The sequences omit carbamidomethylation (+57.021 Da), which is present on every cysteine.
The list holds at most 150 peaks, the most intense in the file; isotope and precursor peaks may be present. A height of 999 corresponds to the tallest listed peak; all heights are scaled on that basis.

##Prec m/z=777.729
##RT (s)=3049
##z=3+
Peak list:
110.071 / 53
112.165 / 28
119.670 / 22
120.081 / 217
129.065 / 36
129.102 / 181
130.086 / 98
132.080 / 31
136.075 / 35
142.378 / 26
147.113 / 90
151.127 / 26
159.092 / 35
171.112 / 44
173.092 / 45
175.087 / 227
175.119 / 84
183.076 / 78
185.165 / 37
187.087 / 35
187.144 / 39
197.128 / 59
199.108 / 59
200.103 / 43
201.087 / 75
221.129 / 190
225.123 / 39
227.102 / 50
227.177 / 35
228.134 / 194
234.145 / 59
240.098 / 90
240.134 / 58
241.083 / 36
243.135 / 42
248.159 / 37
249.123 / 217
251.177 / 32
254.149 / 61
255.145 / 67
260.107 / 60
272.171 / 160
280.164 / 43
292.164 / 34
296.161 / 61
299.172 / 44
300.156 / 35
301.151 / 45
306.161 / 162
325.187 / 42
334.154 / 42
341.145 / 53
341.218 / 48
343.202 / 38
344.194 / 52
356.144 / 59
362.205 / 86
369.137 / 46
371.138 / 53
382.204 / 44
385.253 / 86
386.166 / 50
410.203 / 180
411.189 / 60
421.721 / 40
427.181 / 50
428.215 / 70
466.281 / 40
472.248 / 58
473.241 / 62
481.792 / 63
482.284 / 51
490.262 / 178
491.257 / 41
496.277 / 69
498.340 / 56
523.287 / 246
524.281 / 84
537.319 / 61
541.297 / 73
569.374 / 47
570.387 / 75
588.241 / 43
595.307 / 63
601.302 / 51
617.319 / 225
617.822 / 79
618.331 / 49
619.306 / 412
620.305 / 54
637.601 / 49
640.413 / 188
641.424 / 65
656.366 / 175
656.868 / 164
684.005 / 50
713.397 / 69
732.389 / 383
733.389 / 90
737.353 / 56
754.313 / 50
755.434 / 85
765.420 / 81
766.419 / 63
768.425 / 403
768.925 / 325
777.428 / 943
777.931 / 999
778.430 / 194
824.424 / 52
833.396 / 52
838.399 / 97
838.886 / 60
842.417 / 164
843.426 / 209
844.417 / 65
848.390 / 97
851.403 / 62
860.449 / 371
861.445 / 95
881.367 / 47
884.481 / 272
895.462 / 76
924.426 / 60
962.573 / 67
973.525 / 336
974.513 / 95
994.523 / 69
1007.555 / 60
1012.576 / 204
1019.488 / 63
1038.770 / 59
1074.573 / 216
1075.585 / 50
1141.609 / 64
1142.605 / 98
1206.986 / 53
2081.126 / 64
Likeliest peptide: EALNLAQMQEQTLQLEQQSK at M+1, probability 0.90
Modified residues: none; Theoretical neutral mass: 2329.1584 Da; Source protein: ATPase family AAA domain-containing protein 3B (ATAD3B, Q5T9A4); Position in protein: 73-92; Precursor neutral mass: 2330.165 Da (M+1 peak); Order not fixed by the main ion series: E1-A2, L3-N4, A6-Q11
Fragment assignments:
129.10,y1-18
130.09,y1-17
147.11,y1
173.09,a2
183.08,b2-18
201.09,b2
234.15,y2
296.16,b3-18
299.17,internal ALN
301.15,y5-18^2
341.22,internal LNL
344.19,y3-18
362.21,y3
386.17,internal QEQ
410.20,b4-18
411.19,b4-17
421.72,y7-18^2
428.22,b4
472.25,y4-18
473.24,y4-17
490.26,y4
523.29,b5-18
541.30,b5
595.31,b6-17
619.31,y5
620.31,y5+i
732.39,y6
733.39,y6+i
843.43,y7-17
851.40,y14-17^2
860.45,y7
861.45,y7+i
973.53,y8
1074.57,y9
1075.59,y9+i

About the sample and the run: Sample origin: Homo sapiens. Digestion: trypsin. Acquired with HCD fragmentation.